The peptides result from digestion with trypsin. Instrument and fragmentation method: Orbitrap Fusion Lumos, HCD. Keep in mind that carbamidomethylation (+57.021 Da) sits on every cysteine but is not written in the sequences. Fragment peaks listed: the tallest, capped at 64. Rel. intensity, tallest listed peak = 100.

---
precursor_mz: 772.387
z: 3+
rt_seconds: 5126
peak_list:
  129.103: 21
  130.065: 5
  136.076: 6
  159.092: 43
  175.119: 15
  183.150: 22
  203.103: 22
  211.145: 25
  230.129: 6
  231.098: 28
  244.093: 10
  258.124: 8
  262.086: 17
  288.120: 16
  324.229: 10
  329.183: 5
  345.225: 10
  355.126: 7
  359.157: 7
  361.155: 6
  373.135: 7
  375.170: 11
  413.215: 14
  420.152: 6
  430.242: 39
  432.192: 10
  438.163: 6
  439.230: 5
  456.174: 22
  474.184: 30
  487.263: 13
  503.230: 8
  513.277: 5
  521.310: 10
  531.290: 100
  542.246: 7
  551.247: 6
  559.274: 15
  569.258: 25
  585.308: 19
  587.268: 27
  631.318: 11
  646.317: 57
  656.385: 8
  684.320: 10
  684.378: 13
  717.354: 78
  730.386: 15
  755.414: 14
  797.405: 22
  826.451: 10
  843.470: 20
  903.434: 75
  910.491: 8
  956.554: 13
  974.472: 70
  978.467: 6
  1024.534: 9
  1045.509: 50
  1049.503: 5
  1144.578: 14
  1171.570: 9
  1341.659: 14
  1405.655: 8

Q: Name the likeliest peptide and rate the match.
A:
#1 TEGADIPIIGGM(ox)VAAWADTPSAR, very strong, 99%

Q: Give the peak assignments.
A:
y5 531.290
y7 717.354
y8 903.434
y9 974.472
y6 646.317
y10 1045.509
imm. W 159.092
y4 430.242
b5 474.184
b2 231.098
b6 587.268
b6-H2O 569.258
internal IP 211.145
b8 797.405
internal IP-CO 183.150
a2 203.103
b5-H2O 456.174
internal PIIGGM(ox) 585.308
internal GGM(ox) 262.086
b3 288.120
a6 559.274
y1 175.119
y14-CH4SO 1341.659
y11 1144.578
y4-NH3 413.215
internal IGGM(ox) 375.170
internal IPI 324.229
b7 684.320
internal GAD 244.093
b11 1024.534
b12 1171.570
b9 910.491
y14 1405.655
internal AW 258.124
b4 359.157
internal EGAD 373.135
internal GGM(ox)V 361.155
internal AW-CO 230.129
y5-H2O 513.277

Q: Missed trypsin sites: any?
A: Zero missed sites.

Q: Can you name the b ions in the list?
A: b2, b3, b4, b5, b6, b7, b8, b9, b11 and b12.

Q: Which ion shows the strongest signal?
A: m/z: 531.290 | Ion: y5 | Description: the last 5 residues (TPSAR), charge 1+

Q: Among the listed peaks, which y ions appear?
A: y1, y4, y5, y6, y7, y8, y9, y10, y11 and y14.